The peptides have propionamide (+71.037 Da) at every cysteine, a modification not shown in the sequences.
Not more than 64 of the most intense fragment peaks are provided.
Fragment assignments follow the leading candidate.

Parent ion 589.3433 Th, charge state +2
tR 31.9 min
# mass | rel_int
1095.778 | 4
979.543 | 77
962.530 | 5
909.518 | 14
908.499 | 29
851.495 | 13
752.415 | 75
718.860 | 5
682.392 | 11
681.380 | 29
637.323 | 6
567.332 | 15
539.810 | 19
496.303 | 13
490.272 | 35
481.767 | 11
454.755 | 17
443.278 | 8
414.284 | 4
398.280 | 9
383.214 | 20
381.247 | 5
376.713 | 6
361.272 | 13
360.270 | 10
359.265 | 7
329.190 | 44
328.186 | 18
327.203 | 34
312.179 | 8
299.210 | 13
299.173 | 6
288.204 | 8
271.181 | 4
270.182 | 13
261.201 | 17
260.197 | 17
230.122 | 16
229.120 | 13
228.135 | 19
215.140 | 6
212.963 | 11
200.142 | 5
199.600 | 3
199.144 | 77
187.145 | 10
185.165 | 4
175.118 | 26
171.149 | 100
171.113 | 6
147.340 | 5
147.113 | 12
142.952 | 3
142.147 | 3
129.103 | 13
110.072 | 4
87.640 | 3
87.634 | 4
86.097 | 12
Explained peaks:
  171.149 a2
  979.543 y10
  199.144 b2
  752.415 y7
  490.272 y10++
  327.203 b4
  908.499 y9
  681.380 y6
  175.118 y1
  383.214 y3
  228.135 VAG internal
  539.810 y11++
  454.755 y9++
  567.332 y5
  270.182 b3
  299.210 a4
  496.303 y4
  851.495 y8
  86.097 L/I immonium
  481.767 y10-NH3++
  682.392 b8
  312.179 y2
  299.173 NAL internal
  376.713 y7++
  171.113 VA internal
  962.530 y10-NH3
  110.072 H immonium
Candidate peptides:
#1 VVAGVANALAHR 0.99
Mass error: -0.6 ppm | Protein's organism: Bos taurus | Precursor neutral mass: 1176.672 Da

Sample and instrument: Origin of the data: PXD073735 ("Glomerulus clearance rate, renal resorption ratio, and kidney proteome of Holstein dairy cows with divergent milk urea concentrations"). The sample was obtained from Bos taurus. Conditions of this sample: strain: German Holstein; material: kidney cortex and medulla; medium: total mixed ration, 15% crude protein. Protein digestion was performed with trypsin. Instrument: Q Exactive HF.